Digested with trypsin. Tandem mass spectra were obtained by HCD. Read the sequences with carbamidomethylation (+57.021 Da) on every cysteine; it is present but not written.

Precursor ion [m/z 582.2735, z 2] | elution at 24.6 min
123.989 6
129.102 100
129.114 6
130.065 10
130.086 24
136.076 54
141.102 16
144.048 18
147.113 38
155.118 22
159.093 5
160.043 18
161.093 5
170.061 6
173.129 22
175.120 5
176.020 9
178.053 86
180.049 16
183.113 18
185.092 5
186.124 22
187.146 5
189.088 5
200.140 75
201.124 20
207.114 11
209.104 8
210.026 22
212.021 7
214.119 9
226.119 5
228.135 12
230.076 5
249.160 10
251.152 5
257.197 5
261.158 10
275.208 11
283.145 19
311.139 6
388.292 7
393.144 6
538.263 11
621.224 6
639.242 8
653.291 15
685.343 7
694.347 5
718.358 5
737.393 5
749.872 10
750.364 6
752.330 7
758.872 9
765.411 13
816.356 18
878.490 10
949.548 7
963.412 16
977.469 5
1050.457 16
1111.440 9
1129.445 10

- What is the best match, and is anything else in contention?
  LSFYDNYNK
Estimated probability: 99%

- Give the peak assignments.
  [(129.102, "y1-H2O"), (130.086, "y1-NH3"), (136.076, "immonium Y"), (147.113, "y1"), (173.129, "a2"), (183.113, "b2-H2O"), (201.124, "b2"), (261.158, "y2"), (393.144, "int YDN"), (538.263, "y4"), (653.291, "y5"), (816.356, "y6"), (1050.457, "y8")]

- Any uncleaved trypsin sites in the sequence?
  No.

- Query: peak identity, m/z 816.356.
  Peak m/z 816.356 -> y6: the last 6 residues (YDNYNK), charge 1+.

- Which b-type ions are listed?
  b2.